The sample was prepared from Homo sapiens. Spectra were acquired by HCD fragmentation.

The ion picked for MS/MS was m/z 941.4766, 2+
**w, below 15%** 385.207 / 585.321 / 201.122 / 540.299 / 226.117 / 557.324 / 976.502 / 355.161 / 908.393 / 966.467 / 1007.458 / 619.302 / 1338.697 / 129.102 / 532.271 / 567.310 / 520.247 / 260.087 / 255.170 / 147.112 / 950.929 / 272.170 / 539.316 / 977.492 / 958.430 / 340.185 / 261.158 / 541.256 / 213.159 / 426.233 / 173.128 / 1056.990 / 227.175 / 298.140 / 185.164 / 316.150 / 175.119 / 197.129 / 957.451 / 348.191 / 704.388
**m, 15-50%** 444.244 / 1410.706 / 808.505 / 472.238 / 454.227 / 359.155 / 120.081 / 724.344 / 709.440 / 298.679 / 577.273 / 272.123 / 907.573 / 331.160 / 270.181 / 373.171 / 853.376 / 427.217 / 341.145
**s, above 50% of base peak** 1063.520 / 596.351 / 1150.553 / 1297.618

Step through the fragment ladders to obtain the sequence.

The uncharged mass of the precursor at m/z 941.4766 (2+) is 1880.939 Da.

y-ion series, C-terminus onward, starting at 19.018 (water plus a proton):
y1 147.112: +128.094 = K
y? 520.247: +373.135 = residues not identified by this step
y? 577.273: +57.026 = G
y? 724.344: +147.071 = F
y? 853.376: +129.032 = E
y? 966.467: +113.091 = L/I
y? 1063.520: +97.053 = P
y? 1150.553: +87.033 = S
y? 1297.618: +147.065 = F
y? 1410.706: +113.088 = L/I
Last y ion to MH+: 471.24 = residues not identified by this step

Start at 1.007 (a proton) and follow the b series from the N-terminus:
b2 201.122: +200.115 = maybe L/I + S, or T + V; order not shown
b3 316.150: +115.028 = D
b4 373.171: +57.021 = G
b5 472.238: +99.067 = V
b6 585.321: +113.083 = L/I

Reading, N- to C-terminus: (200.115 Da)DGVLFSPLEFG(373.135 Da)K (unresolved stretches are given as masses). I and L are not distinguished.

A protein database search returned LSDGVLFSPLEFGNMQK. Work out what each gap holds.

- LS: calculated 200.116, observed 200.115
- NMQ: calculated 373.142, observed 373.135
The peptide's calculated mass is 1880.934 Da.

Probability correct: 99%
Ion assignments: 147.112 [y1]; 520.247 [y4]; 577.273 [y5]; 724.344 [y6]; 853.376 [y7]; 966.467 [y8]; 1063.520 [y9]; 532.271 [y9++]; 1150.553 [y10]; 1297.618 [y11]; 1410.706 [y12]; 201.122 [b2]; 316.150 [b3]; 373.171 [b4]; 472.238 [b5]; 585.321 [b6]; 129.102 [y1-H2O]; 298.140 [b3-H2O]; 355.161 [b4-H2O]; 454.227 [b5-H2O]; 567.310 [b6-H2O]; 173.128 [a2]; 444.244 [a5]; 557.324 [a6]; 185.164 [VL-CO internal]; 213.159 [VL internal]; 260.087 [SDG internal]; 261.158 [LF internal]; 270.181 [GVL internal]; 272.123 [DGV internal]; 340.185 [PLE internal]; 348.191 [LFS internal]; 359.155 [SDGV internal]; 385.207 [DGVL internal]; 427.217 [SPLE internal]; 120.081 [imm. F]